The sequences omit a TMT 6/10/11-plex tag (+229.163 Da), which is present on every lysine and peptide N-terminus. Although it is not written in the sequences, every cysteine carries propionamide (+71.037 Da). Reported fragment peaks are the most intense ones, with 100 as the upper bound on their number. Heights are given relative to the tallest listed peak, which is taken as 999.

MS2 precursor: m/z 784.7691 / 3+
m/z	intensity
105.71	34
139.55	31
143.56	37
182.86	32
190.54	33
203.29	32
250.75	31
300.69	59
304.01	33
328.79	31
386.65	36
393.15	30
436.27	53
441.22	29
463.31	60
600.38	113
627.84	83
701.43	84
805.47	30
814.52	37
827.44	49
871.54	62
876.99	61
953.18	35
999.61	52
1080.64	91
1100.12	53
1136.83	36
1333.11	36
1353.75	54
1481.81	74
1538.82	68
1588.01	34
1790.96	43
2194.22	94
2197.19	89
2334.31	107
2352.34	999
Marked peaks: 300.69 y3²⁺, 436.27 y6²⁺, 463.31 y2, 600.38 y3, 627.84 b6²⁺, 701.43 y4, 814.52 y5, 871.54 y6, 876.99 b11²⁺, 999.61 y7, 1080.64 y8-H2O, 1353.75 b7, 1481.81 b8, 1538.82 b9, 2352.34 parent
Peptide call: KYNTDCVQGLTHSK [good, 90%]
Formula: C94[13C]12H173N24[15N]3O30S; Error: -0.9 ppm; Backbone bonds with an ion: 7 of 13; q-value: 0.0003; Source protein: Sodium/potassium-transporting ATPase subunit alpha-3 (Atp1a3, Q6PIC6); Taxon: Mus musculus; Order not shown by the fragments: K1-C6, S13-K14

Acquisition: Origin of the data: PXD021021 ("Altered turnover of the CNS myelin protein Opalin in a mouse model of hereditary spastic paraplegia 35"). The sample analysed here came from Mus musculus. Recorded for this sample: material: brain myelin; mixed conditions: wild type and FA2H knockout at 6, 13 and 17 months. Peptides were produced with trypsin as the protease. These spectra were measured on LTQ Orbitrap Velos. Note that fragments of known charge are reported as if singly charged.